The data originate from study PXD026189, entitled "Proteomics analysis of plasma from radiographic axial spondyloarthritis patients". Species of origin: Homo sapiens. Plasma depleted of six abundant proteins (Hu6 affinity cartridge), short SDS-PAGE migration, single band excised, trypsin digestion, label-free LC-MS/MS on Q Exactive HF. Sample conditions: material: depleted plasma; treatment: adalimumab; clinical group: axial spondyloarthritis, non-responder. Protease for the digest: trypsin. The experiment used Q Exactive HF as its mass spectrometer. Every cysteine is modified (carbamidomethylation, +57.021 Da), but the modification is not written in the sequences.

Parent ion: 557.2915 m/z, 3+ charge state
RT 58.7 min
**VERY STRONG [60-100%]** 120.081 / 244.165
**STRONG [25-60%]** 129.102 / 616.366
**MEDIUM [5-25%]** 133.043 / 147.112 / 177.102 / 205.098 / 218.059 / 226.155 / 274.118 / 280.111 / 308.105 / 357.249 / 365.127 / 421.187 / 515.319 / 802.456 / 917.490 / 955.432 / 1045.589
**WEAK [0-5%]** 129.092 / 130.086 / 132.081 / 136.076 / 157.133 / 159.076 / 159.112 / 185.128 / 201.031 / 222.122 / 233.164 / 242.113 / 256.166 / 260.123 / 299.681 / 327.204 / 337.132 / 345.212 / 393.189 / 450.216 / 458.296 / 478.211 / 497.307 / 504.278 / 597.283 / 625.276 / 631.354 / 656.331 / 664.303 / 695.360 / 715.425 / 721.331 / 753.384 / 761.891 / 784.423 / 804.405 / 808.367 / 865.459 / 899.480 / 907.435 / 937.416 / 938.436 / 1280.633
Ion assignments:
mz,ion
120.08,Imm-F
244.17,y2
616.37,y6
129.10,y1-H2O
515.32,y5
365.13,b3
226.16,y2-H2O
917.49,y9
133.04,Imm-C(cam)
205.10,b2
955.43,b8
177.10,a2
802.46,y8
147.11,y1
1045.59,y10
218.06,internal GC
308.11,internal CF
357.25,y3
421.19,internal CFL
280.11,internal CF-CO
937.42,b8-H2O
761.89,y14++
260.12,internal TGT
458.30,y4
478.21,internal GCFL
242.11,internal TGT-H2O
715.43,y7
497.31,y5-H2O
130.09,y1-NH3
159.08,internal TG
625.28,b5
597.28,a5
299.68,y6-H2O++
337.13,a3
504.28,internal FLKD
753.38,b6
899.48,y9-H2O
ID: FGCFLKDSVTGTLPK
Match confidence: 99%
Modifications: only the fixed ones; Elemental formula: C76H120N18O22S; Theoretical neutral mass: 1668.8545 Da; Precursor mass error: -1.1 ppm; Share of listed intensity explained: 89%; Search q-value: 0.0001; Taxon: Homo sapiens; Measured neutral mass: 1668.853 Da; Stretches of unproven order: F4-L5